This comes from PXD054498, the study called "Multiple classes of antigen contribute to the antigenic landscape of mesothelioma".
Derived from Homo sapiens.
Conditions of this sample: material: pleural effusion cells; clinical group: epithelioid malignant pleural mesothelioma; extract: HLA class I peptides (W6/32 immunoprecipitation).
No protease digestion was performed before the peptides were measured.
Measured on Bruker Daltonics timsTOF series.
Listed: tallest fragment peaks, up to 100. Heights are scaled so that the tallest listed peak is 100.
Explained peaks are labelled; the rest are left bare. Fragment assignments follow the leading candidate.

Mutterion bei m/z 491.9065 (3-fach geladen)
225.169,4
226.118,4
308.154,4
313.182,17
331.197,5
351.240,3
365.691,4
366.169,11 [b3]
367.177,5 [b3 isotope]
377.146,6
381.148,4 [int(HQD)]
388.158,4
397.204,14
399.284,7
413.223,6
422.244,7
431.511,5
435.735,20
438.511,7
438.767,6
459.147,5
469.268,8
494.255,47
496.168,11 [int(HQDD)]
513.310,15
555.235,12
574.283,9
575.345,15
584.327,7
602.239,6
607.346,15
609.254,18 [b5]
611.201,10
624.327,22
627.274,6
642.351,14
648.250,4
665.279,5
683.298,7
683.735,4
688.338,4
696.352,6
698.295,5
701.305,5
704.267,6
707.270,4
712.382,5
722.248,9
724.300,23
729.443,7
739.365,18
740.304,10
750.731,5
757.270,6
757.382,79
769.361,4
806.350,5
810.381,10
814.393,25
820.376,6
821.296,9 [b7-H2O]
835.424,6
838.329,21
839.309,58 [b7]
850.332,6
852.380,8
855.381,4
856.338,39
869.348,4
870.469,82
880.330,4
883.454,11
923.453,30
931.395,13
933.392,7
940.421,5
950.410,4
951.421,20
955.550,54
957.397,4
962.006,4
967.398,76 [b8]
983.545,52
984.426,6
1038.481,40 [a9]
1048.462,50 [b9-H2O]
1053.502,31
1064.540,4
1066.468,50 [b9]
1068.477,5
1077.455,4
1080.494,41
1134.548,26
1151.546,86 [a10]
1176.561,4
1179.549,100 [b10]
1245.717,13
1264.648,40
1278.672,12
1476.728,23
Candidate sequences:
* VEHQDDDKVLIY [high, 99%]
Chemical formula: C65H100N16O23 | Error: -11.6 ppm | Matched intensity: 31% | Cleavages seen: 6 of 11 | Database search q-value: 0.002 | Protein: Signal transducer and activator of transcription 2 (STAT2, P52630) | Taxon: Homo sapiens | Observed mass: 1472.698 Da | Order not fixed by the main ion series: V1-H3, Q4-D5, I11-Y12